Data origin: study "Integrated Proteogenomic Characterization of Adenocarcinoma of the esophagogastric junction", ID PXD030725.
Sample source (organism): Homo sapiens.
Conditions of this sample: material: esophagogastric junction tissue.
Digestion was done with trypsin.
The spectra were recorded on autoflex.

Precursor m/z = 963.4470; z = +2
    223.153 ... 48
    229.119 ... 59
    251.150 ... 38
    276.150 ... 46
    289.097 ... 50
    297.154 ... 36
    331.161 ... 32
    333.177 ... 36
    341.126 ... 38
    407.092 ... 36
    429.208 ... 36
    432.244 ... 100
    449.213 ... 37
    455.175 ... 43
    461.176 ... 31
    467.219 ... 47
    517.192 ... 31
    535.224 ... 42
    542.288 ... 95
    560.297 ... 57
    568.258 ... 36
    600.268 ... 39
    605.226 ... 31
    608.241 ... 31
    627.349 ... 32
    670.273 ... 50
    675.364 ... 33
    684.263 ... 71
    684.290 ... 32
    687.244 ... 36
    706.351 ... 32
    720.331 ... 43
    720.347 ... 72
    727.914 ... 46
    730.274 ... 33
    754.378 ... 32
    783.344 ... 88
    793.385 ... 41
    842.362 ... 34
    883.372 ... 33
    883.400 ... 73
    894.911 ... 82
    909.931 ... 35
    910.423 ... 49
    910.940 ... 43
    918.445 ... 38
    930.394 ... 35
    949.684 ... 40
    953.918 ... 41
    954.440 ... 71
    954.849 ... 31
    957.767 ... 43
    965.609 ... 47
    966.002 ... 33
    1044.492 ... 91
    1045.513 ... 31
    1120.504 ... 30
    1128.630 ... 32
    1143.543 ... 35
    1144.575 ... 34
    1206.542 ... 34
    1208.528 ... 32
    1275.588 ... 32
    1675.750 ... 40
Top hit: HISEGC[+57.0215]VFIYC[+57.0215]QVGEK
Confidence: 99%
Other candidates: none
Molecular formula: C84H128N22O26S2
Share of listed intensity explained: 34%
Bonds covered: 10 of 15
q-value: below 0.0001
Species: Homo sapiens
Precursor neutral mass: 1924.879 Da
Assigned peaks:
333.177 → y3+ +GEK
432.244 → y4+ +V
560.297 → y5+ +Q
720.331 → y6+ +C[+57.0215]
883.400 → y7+ +Y
1143.543 → y9+ +FI
1675.750 → y14+
894.911 → y15++ +I
251.150 → b2+ +HI
467.219 → b4+ +SE
684.290 → b6+ +GC[+57.0215]
783.344 → b7+ +V
1206.542 → b10+ +FIY
542.288 → y5-H2O+
449.213 → b4-H2O+
223.153 → a2+
954.440 → prec-H2O++